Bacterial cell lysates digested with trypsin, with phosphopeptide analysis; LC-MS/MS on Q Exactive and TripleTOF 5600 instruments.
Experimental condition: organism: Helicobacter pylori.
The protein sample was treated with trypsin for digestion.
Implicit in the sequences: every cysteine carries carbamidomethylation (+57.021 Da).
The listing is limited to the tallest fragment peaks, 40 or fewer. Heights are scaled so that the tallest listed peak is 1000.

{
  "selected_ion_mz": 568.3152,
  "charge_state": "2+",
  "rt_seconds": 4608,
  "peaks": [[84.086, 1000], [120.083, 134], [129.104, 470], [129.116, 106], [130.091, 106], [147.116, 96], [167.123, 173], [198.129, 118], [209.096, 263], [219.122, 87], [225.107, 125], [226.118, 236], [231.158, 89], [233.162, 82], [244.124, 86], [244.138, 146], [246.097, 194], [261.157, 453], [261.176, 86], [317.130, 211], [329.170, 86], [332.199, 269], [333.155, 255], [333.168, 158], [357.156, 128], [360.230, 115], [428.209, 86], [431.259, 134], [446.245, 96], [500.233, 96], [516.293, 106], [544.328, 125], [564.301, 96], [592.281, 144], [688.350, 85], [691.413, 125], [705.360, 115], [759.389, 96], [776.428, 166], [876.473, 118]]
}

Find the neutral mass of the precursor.
Neutral mass: 1134.616 Da; formula: (m/z − 1.00728) × 2.

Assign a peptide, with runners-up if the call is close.
KMNAFLAVNK (prob. 99%)

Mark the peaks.
120.08	Imm-F
261.16	y2
317.13	internal-MNA
332.20	internal-AFL
333.16	internal-NAF
357.16	b3-NH3
360.23	y3
431.26	y4
592.28	b5
688.35	b6-NH3
691.41	y6
759.39	b7-NH3

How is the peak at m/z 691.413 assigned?
Peak at m/z 691.413, assigned y6: the last 6 residues (FLAVNK), charge 1+.

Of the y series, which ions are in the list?
y2, y3, y4 and y6.